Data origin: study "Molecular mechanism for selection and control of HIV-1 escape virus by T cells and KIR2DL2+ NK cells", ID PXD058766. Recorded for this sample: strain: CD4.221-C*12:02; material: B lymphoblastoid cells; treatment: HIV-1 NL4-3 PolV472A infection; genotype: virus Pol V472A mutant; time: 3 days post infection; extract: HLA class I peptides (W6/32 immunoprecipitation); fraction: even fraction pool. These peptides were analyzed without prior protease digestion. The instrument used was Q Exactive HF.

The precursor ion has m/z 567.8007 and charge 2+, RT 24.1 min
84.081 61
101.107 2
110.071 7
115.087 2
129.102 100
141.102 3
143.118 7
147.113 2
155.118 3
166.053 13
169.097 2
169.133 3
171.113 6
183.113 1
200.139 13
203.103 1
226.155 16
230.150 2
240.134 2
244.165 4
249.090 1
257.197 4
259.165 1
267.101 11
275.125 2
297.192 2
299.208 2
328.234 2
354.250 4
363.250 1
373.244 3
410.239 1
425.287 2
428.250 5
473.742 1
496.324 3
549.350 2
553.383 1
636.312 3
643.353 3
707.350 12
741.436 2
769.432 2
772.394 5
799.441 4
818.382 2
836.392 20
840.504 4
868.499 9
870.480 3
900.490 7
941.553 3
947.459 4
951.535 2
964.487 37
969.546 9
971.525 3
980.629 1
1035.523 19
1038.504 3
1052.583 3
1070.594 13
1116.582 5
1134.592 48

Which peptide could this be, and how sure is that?
VAKEARNVTM[Oxidation] [confident]

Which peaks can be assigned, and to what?
166.05 y1 | 267.10 y2 | 636.31 y5 | 707.35 y6 | 836.39 y7 | 964.49 y8 | 1035.52 y9 | 171.11 b2 | 299.21 b3 | 428.25 b4 | 769.43 b7 | 868.50 b8 | 969.55 b9 | 203.10 y2-CH4SO | 249.09 y2-H2O | 643.35 y6-CH4SO | 772.39 y7-CH4SO | 818.38 y7-H2O | 900.49 y8-CH4SO | 947.46 y8-NH3 | 473.74 y8-H2O²⁺ | 971.53 y9-CH4SO | 410.24 b4-H2O | 951.54 b9-H2O | 143.12 a2 | 741.44 a7 | 840.50 a8 | 941.55 a9 | 1134.59 precursor | 84.08 imm. K-NH3 | 101.11 imm. K